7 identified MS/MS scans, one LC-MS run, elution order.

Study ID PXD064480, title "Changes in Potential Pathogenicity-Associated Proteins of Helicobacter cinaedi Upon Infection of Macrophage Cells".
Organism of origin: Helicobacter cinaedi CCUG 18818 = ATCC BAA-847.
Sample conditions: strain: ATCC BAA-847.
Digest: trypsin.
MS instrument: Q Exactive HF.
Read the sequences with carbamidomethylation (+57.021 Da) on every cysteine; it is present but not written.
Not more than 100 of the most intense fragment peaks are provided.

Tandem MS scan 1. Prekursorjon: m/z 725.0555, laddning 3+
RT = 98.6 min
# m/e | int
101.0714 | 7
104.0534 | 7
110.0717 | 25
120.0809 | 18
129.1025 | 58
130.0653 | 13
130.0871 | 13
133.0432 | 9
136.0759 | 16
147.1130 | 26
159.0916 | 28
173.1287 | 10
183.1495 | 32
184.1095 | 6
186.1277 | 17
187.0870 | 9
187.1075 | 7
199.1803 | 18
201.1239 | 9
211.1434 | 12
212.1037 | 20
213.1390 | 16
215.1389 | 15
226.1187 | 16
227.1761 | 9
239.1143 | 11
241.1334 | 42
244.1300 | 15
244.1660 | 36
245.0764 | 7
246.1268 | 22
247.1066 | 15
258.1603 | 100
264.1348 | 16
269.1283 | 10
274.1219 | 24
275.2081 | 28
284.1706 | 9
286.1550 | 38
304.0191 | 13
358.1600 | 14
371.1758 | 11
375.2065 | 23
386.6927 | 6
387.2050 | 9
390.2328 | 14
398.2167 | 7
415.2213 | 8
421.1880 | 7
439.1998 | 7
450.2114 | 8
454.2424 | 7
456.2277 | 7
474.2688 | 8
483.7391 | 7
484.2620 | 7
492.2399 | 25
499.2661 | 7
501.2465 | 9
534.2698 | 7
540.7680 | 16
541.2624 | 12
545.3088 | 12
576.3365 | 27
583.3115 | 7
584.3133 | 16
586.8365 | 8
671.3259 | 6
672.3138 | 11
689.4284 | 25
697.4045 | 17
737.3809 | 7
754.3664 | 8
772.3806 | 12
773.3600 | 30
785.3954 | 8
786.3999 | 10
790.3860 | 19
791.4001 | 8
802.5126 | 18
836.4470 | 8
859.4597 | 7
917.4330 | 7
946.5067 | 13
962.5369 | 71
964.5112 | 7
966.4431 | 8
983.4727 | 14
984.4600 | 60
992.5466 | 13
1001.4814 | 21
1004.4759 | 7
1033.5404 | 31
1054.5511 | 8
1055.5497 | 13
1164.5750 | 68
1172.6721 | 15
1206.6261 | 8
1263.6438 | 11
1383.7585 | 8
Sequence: QYFIHTPNPICIISVDKK
Confidence in the match: 99%
Close rivals: n/a
Ions assigned: 147.1130 y1 | 275.2081 y2 | 390.2328 y3 | 576.3365 y5 | 689.4284 y6 | 802.5126 y7 | 962.5369 y8 | 1172.6721 y10 | 586.8365 y10++ | 1383.7585 y12 | 439.1998 b3 | 790.3860 b6 | 1001.4814 b8 | 501.2465 b8++ | 129.1025 y1-H2O | 130.0871 y1-NH3 | 187.1075 y3-NH3++ | 859.4597 y15-NH3++ | 274.1219 b2-H2O | 421.1880 b3-H2O | 534.2698 b4-H2O | 671.3259 b5-H2O | 672.3138 b5-NH3 | 772.3806 b6-H2O | 773.3600 b6-NH3 | 386.6927 b6-H2O++ | 983.4727 b8-H2O | 984.4600 b8-NH3 | 492.2399 b8-H2O++ | 540.7680 b9-H2O++ | 541.2624 b9-NH3++ | 101.0714 a1 | 264.1348 a2 | 371.1758 int PIC | 387.2050 int ICI | 398.2167 int FIH | 415.2213 int ISVD | 450.2114 int HTPN | 484.2620 int PICI | 499.2661 int FIHT | 110.0717 Imm-H | 120.0809 Imm-F | 133.0432 Imm-C(cam) | 136.0759 Imm-Y
Apparently also in the isolation window: LEDVGVVSQDFIK, 2+, precursor 724.89. Ions: 358.1600 b3 | 737.3809 y6 | 836.4470 y7 | 992.5466 y9

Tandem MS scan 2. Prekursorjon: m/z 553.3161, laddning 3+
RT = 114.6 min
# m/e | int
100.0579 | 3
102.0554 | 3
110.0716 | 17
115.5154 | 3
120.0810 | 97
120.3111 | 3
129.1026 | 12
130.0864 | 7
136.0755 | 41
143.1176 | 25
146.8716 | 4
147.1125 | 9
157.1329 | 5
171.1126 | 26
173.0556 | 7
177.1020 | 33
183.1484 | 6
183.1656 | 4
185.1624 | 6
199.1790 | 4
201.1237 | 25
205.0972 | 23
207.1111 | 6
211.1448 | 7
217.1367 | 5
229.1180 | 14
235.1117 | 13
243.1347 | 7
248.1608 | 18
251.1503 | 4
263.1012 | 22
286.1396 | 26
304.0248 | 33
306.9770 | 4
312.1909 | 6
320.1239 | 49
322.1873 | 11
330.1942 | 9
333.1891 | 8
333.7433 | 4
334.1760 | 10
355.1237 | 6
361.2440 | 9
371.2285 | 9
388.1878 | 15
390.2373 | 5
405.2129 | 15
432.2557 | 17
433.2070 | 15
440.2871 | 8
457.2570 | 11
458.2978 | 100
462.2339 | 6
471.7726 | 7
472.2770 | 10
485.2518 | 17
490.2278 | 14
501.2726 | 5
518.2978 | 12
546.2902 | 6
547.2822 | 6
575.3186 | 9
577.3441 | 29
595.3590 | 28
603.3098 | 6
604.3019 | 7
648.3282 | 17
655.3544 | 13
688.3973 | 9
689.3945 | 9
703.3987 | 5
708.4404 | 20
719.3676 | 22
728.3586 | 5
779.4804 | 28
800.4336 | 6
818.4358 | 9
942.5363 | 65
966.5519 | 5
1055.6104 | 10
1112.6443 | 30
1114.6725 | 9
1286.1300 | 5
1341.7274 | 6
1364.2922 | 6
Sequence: IGFDLGIYAIHPLTK
Confidence in the match: 99%
Close rivals: n/a
Ions assigned: 147.1125 y1 | 248.1608 y2 | 361.2440 y3 | 458.2978 y4 | 595.3590 y5 | 708.4404 y6 | 779.4804 y7 | 390.2373 y7++ | 942.5363 y8 | 471.7726 y8++ | 1055.6104 y9 | 1112.6443 y10 | 171.1126 b2 | 433.2070 b4 | 546.2902 b5 | 603.3098 b6 | 129.1026 y1-H2O | 130.0864 y1-NH3 | 440.2871 y4-H2O | 577.3441 y5-H2O | 143.1176 a2 | 405.2129 a4 | 518.2978 a5 | 575.3186 a6 | 177.1020 int GF-CO | 183.1484 int PL-CO | 201.1237 int DL-CO | 205.0972 int GF | 211.1448 int PL | 229.1180 int DL | 251.1503 int IH | 263.1012 int FD | 286.1396 int DLG | 312.1909 int PLT | 320.1239 int GFD | 322.1873 int AIH | 334.1760 int GIY | 485.2518 int YAIH | 110.0716 Imm-H | 120.0810 Imm-F | 136.0755 Imm-Y

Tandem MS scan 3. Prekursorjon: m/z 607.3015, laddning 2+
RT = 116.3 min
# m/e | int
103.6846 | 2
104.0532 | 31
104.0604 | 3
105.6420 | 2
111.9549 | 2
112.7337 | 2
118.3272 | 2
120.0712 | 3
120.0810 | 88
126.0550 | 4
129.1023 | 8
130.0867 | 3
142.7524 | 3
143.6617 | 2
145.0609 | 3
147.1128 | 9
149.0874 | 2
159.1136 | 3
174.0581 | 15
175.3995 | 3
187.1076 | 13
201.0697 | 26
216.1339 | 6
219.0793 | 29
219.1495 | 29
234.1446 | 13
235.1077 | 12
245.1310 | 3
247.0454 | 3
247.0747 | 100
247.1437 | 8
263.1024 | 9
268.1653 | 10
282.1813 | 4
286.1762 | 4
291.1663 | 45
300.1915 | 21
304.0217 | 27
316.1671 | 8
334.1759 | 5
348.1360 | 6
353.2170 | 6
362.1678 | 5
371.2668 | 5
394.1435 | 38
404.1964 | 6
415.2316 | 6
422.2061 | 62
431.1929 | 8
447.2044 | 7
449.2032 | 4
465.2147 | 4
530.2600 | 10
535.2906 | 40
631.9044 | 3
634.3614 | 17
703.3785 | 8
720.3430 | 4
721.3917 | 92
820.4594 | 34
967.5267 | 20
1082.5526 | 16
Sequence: MDFVSVIMGSK
Confidence in the match: 99%
Close rivals: n/a
Ions assigned: 147.1128 y1 | 234.1446 y2 | 291.1663 y3 | 422.2061 y4 | 535.2906 y5 | 634.3614 y6 | 721.3917 y7 | 820.4594 y8 | 967.5267 y9 | 1082.5526 y10 | 247.0747 b2 | 394.1435 b3 | 129.1023 y1-H2O | 130.0867 y1-NH3 | 216.1339 y2-H2O | 404.1964 y4-H2O | 703.3785 y7-H2O | 219.0793 a2 | 145.0609 int GS | 159.1136 int VS-CO | 187.1076 int VS | 219.1495 int FV-CO | 235.1077 int DF-CO | 245.1310 int IM | 247.1437 int FV | 263.1024 int DF | 268.1653 int VSV-H2O | 282.1813 int SVI-H2O | 286.1762 int VSV | 300.1915 int SVI | 316.1671 int FVS-H2O | 334.1759 int FVS | 362.1678 int DFV | 449.2032 int DFVS | 104.0532 Imm-M | 120.0810 Imm-F

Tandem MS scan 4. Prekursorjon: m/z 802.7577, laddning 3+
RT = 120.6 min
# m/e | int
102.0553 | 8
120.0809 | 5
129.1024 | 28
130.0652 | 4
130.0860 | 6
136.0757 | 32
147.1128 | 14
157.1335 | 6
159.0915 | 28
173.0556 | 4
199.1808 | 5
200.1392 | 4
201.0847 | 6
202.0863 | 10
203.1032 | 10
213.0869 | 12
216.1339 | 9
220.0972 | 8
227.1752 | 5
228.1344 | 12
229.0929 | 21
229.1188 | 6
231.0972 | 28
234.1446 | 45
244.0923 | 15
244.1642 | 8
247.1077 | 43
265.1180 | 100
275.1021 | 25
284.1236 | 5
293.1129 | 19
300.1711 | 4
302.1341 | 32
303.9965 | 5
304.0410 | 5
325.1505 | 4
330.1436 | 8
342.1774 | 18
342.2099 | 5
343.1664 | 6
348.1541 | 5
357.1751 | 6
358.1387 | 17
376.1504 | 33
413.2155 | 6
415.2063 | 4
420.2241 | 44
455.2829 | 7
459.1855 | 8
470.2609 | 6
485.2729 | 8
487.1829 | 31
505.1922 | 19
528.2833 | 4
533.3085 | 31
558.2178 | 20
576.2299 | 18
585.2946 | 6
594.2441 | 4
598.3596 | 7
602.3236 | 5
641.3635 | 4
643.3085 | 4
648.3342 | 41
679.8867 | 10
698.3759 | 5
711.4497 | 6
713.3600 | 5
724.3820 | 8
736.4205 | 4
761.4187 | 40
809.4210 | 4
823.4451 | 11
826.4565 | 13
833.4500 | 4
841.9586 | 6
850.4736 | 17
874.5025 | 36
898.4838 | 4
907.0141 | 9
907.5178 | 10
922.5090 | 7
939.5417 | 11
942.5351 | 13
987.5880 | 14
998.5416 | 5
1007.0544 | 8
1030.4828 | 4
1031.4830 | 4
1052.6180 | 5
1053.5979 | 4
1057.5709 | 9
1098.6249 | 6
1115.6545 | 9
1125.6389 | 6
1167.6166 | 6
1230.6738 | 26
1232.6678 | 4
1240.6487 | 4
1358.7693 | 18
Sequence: EYTEAINNIKDQLLIDLWSK
Confidence in the match: 99%
Close rivals: n/a
Ions assigned: 147.1128 y1 | 234.1446 y2 | 420.2241 y3 | 533.3085 y4 | 648.3342 y5 | 761.4187 y6 | 874.5025 y7 | 987.5880 y8 | 1115.6545 y9 | 1230.6738 y10 | 1358.7693 y11 | 679.8867 y11++ | 850.4736 y14++ | 907.0141 y15++ | 942.5351 y16++ | 1007.0544 y17++ | 1057.5709 y18++ | 293.1129 b2 | 594.2441 b5 | 129.1024 y1-H2O | 130.0860 y1-NH3 | 216.1339 y2-H2O | 1098.6249 y9-NH3 | 841.9586 y14-NH3++ | 998.5416 y17-NH3++ | 275.1021 b2-H2O | 376.1504 b3-H2O | 505.1922 b4-H2O | 576.2299 b5-H2O | 1030.4828 b9-H2O | 102.0553 a1 | 265.1180 a2 | 199.1808 int LL-CO | 200.1392 int IN-CO | 203.1032 int TE-CO | 213.0869 int TE-H2O | 227.1752 int LL | 228.1344 int IN | 229.0929 int NN | 229.1188 int ID | 231.0972 int TE | 244.0923 int DQ | 284.1236 int TEA-H2O | 300.1711 int LW | 302.1341 int TEA | 342.1774 int INN | 357.1751 int DQL | 413.2155 int AINN | 455.2829 int LLID | 470.2609 int DQLL | 485.2729 int IKDQ | 528.2833 int IDLW | 136.0757 Imm-Y | 159.0915 Imm-W | 907.5178 y15++ isotope | 1031.4830 b9-H2O isotope

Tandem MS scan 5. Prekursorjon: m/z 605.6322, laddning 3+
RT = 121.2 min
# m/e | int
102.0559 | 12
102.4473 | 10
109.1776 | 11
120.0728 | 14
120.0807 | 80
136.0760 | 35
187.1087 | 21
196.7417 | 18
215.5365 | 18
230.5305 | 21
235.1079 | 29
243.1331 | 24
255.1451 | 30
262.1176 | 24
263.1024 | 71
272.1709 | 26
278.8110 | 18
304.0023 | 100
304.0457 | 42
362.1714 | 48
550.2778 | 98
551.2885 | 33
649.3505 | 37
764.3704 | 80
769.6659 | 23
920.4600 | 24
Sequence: GGFILEYDGVDVFMPR
Confidence in the match: 90%
Close rivals: n/a
Ions assigned: 272.1709 y2 | 550.2778 y4 | 649.3505 y5 | 764.3704 y6 | 920.4600 y8 | 262.1176 b3 | 255.1451 y2-NH3 | 243.1331 int LE | 362.1714 int DVF | 102.0559 Imm-E | 120.0807 Imm-F | 136.0760 Imm-Y

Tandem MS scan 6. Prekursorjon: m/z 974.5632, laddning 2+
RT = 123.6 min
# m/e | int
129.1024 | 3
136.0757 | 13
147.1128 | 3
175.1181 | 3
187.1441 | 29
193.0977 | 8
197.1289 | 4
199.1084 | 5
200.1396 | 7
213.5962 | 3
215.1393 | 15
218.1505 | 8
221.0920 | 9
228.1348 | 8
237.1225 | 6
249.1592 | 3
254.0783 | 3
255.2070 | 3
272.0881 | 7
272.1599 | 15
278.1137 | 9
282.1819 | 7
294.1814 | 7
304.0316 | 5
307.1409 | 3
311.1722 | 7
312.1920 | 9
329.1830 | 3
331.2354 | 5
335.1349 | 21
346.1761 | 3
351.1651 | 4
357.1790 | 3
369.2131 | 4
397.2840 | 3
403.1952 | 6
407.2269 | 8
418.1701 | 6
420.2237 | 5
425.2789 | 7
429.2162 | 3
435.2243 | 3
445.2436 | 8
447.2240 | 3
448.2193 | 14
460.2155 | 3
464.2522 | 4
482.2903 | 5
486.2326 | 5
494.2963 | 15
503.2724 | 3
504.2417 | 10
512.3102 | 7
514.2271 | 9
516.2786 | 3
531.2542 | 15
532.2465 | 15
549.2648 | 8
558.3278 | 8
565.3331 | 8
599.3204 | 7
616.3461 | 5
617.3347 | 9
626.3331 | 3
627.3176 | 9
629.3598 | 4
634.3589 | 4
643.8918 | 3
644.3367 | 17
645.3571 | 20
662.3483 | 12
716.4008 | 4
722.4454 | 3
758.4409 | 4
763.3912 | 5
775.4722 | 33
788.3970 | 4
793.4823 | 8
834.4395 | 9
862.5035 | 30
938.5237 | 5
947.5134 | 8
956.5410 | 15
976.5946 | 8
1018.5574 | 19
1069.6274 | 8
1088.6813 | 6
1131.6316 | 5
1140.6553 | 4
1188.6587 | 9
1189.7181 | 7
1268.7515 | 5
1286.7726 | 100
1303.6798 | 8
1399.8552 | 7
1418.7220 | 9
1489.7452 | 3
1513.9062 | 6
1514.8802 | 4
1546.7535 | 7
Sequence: TIGYNLPTIISPLAYIAK
Confidence in the match: 99%
Close rivals: n/a
Ions assigned: 147.1128 y1 | 218.1505 y2 | 331.2354 y3 | 494.2963 y4 | 565.3331 y5 | 775.4722 y7 | 862.5035 y8 | 1088.6813 y10 | 1189.7181 y11 | 1286.7726 y12 | 643.8918 y12++ | 1399.8552 y13 | 1513.9062 y14 | 215.1393 b2 | 272.1599 b3 | 435.2243 b4 | 549.2648 b5 | 662.3483 b6 | 129.1024 y1-H2O | 200.1396 y2-H2O | 758.4409 y7-NH3 | 1268.7515 y12-H2O | 197.1289 b2-H2O | 531.2542 b5-H2O | 532.2465 b5-NH3 | 644.3367 b6-H2O | 187.1441 a2 | 407.2269 a4 | 634.3589 a6 | 193.0977 int GY-CO | 199.1084 int PT | 221.0920 int GY | 228.1348 int NL | 278.1137 int YN | 282.1819 int PLA | 294.1814 int LPT-H2O | 312.1920 int LPT | 335.1349 int GYN | 369.2131 int SPLA | 425.2789 int LPTI | 445.2436 int PLAY | 448.2193 int IGYN | 512.3102 int PTIIS | 558.3278 int PLAYI | 136.0757 Imm-Y

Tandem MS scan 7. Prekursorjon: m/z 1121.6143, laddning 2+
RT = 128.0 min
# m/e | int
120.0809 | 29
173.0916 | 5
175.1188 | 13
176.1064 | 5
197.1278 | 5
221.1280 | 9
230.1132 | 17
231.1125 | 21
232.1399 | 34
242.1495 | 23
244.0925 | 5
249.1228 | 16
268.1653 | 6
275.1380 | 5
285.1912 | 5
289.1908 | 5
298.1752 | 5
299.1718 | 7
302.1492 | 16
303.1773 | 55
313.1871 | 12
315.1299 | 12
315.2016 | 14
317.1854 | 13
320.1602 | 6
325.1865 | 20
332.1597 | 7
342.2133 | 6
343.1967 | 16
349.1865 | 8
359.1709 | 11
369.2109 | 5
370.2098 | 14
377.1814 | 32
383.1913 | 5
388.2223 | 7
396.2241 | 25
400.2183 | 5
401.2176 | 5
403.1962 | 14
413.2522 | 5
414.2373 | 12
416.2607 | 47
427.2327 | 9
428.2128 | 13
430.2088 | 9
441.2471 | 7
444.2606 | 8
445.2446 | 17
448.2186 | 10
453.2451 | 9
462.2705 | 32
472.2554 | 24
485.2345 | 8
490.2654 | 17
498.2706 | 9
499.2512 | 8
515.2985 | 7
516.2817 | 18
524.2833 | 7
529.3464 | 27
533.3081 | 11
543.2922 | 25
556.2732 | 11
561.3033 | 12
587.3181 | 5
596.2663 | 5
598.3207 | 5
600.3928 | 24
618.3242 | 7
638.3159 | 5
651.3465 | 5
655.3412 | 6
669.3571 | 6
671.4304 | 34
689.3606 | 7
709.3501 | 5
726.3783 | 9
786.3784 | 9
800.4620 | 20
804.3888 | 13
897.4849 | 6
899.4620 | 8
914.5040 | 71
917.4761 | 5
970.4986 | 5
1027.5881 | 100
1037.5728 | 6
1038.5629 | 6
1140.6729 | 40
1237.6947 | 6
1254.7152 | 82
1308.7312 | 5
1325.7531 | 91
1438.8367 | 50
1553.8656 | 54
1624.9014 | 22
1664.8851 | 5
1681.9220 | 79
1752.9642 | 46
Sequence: FTAGLAGADLANIINEAALLAGR
Confidence in the match: 99%
Close rivals: n/a
Ions assigned: 175.1188 y1 | 232.1399 y2 | 303.1773 y3 | 416.2607 y4 | 529.3464 y5 | 800.4620 y8 | 914.5040 y9 | 1027.5881 y10 | 1140.6729 y11 | 1254.7152 y12 | 1325.7531 y13 | 1438.8367 y14 | 1553.8656 y15 | 1624.9014 y16 | 1681.9220 y17 | 1752.9642 y18 | 249.1228 b2 | 320.1602 b3 | 377.1814 b4 | 490.2654 b5 | 561.3033 b6 | 618.3242 b7 | 689.3606 b8 | 804.3888 b9 | 917.4761 b10 | 897.4849 y9-NH3 | 1237.6947 y12-NH3 | 1308.7312 y13-NH3 | 1664.8851 y17-NH3 | 231.1125 b2-H2O | 302.1492 b3-H2O | 359.1709 b4-H2O | 472.2554 b5-H2O | 543.2922 b6-H2O | 786.3784 b9-H2O | 899.4620 b10-H2O | 970.4986 b11-H2O | 221.1280 a2 | 349.1865 a4 | 462.2705 a5 | 533.3081 a6 | 173.0916 int TA | 230.1132 int TAG | 242.1495 int AGL | 244.0925 int NE | 299.1718 int LAN | 313.1871 int AGLA | 315.1299 int NEA | 343.1967 int TAGL | 428.2128 int INEA | 120.0809 Imm-F